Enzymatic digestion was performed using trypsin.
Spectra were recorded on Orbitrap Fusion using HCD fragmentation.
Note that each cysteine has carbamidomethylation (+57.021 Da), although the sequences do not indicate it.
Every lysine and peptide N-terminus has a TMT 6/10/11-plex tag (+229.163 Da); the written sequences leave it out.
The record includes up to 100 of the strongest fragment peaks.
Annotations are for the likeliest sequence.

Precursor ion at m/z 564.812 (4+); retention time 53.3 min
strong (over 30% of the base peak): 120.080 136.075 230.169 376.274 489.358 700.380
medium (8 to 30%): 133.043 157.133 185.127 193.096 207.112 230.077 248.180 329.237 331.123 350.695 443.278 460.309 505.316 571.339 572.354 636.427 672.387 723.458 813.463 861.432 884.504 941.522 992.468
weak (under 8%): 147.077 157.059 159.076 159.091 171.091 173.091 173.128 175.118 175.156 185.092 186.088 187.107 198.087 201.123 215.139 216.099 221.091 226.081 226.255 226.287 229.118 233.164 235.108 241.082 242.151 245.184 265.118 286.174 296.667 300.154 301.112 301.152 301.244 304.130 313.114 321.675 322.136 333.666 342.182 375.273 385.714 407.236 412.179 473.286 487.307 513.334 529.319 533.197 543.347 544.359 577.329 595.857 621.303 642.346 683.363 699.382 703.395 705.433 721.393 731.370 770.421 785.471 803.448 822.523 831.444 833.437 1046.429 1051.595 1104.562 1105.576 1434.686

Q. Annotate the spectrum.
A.
120.080: imm. F
136.075: imm. Y
157.133: internal-LA-CO
159.076: internal-TG
185.127: internal-LA
187.107: internal-VS
193.096: internal-GY-CO
198.087: internal-TGG-H2O
207.112: internal-SF-CO
216.099: internal-TGG
221.091: internal-GY
230.077: internal-GGD
230.169: whole tag
235.108: internal-SF
242.151: internal-LAG
245.184: y2++
265.118: internal-YT
301.244: a1
304.130: internal-GYT-H2O
322.136: internal-GYT
329.237: b1
331.123: internal-TGGD
376.274: y1
443.278: b2
489.358: y2
543.347: a3
571.339: b3
636.427: y3
672.387: a4
700.380: b4
723.458: y4
770.421: y13-NH3++
785.471: a5
813.463: b5
822.523: y5
884.504: b6
941.522: b7
1051.595: y8

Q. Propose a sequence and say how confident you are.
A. VNQELAGYTGGDVSFIK, probability 99%

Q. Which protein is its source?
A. Sorting and assembly machinery component 50 homolog (SAMM50, Q9Y512), residues 281 to 297.

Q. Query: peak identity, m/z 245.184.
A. The peak at m/z 245.184 is assigned to y2++, which represents the last 2 residues (IK), charge 2+.